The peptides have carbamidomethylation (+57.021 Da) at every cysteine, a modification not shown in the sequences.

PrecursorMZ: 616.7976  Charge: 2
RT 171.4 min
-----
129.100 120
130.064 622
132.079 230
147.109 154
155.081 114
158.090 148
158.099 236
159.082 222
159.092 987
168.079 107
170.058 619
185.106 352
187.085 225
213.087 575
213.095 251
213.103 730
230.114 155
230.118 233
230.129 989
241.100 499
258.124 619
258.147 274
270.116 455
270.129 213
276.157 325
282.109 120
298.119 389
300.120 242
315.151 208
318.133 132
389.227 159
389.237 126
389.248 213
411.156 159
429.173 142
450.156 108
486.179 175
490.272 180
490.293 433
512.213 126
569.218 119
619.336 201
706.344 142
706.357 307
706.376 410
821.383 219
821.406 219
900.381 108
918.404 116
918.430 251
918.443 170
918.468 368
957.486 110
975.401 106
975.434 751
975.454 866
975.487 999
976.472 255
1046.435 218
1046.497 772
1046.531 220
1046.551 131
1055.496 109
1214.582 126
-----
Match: WAGPDSETLEK [confident]
Elemental formula: C54H81N13O20
Calculated mass: 1231.5721 Da
Mass error: +6.9 ppm
Intensity explained: 39%
Cleavages seen: 10 of 10
Measured neutral mass: 1231.581 Da
Order not fixed by the main ion series: none
Fragment assignments: y1-H2O = 129.100, y1 = 147.109, W immonium = 159.092, a2 = 230.129, b2 = 258.124, y2-H2O = 258.147, y2 = 276.157, int. PDS-H2O = 282.109, int. PDS = 300.120, b3 = 315.151, int. SET = 318.133, y3 = 389.237, y4 = 490.293, y5 = 619.336, y6 = 706.357, y7 = 821.383, y8 = 918.443, y9-H2O = 957.486, y9 = 975.454, y9 isotope = 976.472, y10 = 1046.497

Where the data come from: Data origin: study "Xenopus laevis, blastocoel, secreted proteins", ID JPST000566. In terms of species, the sample is from Xenopus laevis. Cleaved with trypsin.